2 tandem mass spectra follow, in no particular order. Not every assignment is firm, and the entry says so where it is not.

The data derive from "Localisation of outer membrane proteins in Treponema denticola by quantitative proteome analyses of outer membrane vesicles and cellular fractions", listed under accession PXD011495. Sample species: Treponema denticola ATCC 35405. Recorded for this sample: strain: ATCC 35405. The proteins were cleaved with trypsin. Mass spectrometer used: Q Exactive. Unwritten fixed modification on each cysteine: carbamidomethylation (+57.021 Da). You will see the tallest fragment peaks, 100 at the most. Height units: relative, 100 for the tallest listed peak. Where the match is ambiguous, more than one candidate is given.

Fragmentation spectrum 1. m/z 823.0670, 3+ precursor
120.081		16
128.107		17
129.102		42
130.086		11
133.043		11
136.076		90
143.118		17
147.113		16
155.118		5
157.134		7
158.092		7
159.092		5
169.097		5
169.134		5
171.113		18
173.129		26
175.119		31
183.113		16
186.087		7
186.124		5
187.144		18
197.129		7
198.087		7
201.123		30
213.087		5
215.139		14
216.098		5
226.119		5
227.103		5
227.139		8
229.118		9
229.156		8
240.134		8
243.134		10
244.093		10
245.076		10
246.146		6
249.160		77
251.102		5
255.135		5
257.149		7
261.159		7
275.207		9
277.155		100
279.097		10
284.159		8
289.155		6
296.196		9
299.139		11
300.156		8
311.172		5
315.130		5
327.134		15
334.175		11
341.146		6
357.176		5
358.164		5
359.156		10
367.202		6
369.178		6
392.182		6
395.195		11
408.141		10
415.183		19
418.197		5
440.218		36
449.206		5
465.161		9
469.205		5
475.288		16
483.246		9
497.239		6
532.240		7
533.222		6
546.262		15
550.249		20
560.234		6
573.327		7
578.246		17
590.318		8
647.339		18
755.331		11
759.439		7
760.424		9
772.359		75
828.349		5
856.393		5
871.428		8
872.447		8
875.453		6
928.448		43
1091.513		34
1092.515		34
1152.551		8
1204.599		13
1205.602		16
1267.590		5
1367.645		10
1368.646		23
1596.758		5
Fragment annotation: y1-H2O 129.102; y1-NH3 130.086; Y immonium 136.076; y1 147.113; a2 173.129; b2-H2O 183.113; internal-ASG-H2O 198.087; b2 201.123; internal-ASG 216.098; internal-GN[Deamidated]A 244.093; y2 275.207; b3-H2O 296.196; internal-ENA 315.130; internal-IEN 357.176; internal-SGVD 359.156; internal-YDI 392.182; internal-YDIG 449.206; y4 475.288; y5 590.318; y6 647.339; y7 760.424; y8 875.453; y10 1152.551; y11 1267.590; y12 1368.646; y14 1596.758
Potential peptides:
- VTIENASGVDITDNYDIGN[Deamidated]AEKK: 99%
Molecular formula: C104H167N27O42; Calculated mass: 2466.1762 Da; Error: +1.2 ppm

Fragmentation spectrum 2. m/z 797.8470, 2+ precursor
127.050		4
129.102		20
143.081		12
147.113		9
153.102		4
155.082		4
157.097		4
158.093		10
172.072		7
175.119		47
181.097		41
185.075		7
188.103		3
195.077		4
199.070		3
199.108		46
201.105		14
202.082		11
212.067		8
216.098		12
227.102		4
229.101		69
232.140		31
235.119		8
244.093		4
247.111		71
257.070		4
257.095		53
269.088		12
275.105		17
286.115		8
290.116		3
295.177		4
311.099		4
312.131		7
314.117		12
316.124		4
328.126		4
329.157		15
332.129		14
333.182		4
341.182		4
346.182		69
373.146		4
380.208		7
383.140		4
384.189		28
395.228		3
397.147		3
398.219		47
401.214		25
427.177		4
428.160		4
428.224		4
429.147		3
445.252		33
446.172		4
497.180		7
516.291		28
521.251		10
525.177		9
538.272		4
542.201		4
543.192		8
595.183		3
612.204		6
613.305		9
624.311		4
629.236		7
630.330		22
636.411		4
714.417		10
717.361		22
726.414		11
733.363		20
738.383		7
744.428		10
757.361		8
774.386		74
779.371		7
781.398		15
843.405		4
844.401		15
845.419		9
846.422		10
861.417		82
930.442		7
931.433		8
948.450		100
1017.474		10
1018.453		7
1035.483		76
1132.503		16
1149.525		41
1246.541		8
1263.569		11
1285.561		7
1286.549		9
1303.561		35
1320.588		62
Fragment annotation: y1-NH3 158.093; internal-GN 172.072; y1 175.119; internal-NS 202.082; y2 232.140; a2 247.111; b2-H2O 257.095; b2 275.105; internal-GNN 286.115; b3-H2O 314.117; internal-NNS 316.124; y3-NH3 329.157; b3 332.129; y3 346.182; internal-GNNS 373.146; b4-H2O 428.160; y4-NH3 428.224; b4-NH3 429.147; y4 445.252; b4 446.172; y5 516.291; b5-H2O 542.201; b5-NH3 543.192; y6-NH3 613.305; b6-H2O 629.236; y6 630.330; y7 717.361; y8-NH3 757.361; y8 774.386; y9-H2O 843.405; y9 861.417; y10-H2O 930.442; y10 948.450; y11-H2O 1017.474; y11-NH3 1018.453; y11 1035.483; y12-NH3 1132.503; y12 1149.525; y13-NH3 1246.541; y13 1263.569; y14-NH3 1303.561; y14 1320.588
Potential peptides:
- [Delta:H(2)C(2)]-TM[Oxidation]GNNSSSGSNAVNGR: 75%